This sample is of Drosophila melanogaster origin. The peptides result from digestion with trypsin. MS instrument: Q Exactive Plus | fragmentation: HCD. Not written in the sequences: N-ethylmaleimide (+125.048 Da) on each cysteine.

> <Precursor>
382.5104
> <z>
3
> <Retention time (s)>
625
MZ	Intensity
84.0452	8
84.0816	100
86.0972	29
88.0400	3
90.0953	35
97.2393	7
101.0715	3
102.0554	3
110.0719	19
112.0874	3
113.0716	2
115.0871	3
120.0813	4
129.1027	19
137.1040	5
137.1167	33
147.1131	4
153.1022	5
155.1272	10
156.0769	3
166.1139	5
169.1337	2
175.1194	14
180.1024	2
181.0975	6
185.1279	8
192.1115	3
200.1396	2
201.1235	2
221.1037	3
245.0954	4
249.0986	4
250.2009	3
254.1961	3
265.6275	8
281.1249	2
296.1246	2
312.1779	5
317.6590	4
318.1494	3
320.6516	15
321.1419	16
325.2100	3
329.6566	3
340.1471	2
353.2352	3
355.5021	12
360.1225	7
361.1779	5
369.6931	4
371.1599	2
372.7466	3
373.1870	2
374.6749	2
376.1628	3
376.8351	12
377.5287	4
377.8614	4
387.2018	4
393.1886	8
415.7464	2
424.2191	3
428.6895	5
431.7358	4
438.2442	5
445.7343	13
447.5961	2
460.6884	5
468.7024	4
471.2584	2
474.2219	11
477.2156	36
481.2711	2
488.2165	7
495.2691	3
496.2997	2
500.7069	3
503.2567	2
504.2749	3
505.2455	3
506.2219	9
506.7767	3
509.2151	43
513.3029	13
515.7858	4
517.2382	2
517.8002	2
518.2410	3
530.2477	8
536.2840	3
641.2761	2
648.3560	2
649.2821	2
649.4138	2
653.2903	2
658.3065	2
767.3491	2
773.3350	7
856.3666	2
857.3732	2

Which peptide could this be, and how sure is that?
KPM(ox)DQHW(diox)R (high, 90%)

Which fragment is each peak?
y1 175.1194, y2 393.1886, y3 530.2477, y3(2+) 265.6275, y4 658.3065, y4(2+) 329.6566, y5 773.3350, y6(2+) 460.6884, y7(2+) 509.2151, b3 373.1870, b4 488.2165, y2-NH3 376.1628, y4-NH3 641.2761, y4-NH3(2+) 321.1419, y6-CH4SO 856.3666, y6-CH4SO(2+) 428.6895, y7-CH4SO(2+) 477.2156, b4-CH4SO 424.2191, prec-CH4SO(3+) 361.1779, prec-NH3(3+) 376.8351, internal PM(ox)D 360.1225, imm. Q-NH3 84.0452, imm. K-NH3 84.0816, imm. D 88.0400, imm. Q 101.0715, imm. H 110.0719, imm. R-NH3 112.0874, y6-CH4SO isotope 857.3732

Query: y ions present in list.
y1, y2, y3, y4, y5, y6 and y7.

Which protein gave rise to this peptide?
Succinate dehydrogenase [ubiquinone] flavoprotein subunit, mitochondrial (SdhA, Q94523), residues 614 to 621.